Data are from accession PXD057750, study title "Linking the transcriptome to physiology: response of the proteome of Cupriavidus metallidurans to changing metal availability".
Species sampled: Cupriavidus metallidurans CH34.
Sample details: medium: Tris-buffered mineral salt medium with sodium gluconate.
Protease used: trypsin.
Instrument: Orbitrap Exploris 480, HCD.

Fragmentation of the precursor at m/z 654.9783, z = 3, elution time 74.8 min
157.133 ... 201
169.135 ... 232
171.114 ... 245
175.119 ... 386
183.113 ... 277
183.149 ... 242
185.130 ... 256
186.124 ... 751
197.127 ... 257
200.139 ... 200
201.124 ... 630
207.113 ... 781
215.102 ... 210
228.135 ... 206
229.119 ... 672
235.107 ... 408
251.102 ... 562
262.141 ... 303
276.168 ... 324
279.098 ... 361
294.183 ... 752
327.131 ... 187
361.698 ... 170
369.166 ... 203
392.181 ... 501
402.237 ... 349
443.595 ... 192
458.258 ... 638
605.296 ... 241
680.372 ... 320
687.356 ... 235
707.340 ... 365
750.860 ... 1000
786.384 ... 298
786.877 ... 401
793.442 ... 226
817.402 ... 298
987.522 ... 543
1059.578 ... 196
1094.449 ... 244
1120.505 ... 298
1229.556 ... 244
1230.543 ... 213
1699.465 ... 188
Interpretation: LDYASGGN(-nh3)GSAGHLSGELFK (prob. 35%)
Ion assignments:
- y(2), 294.18
- y(6), 680.37
- y(7), 793.44
- y(9), 987.52
- y(15)^2, 707.34
- y(16)^2, 750.86
- y(17)^2, 786.38
- b(2), 229.12
- b(3), 392.18
- a(2), 201.12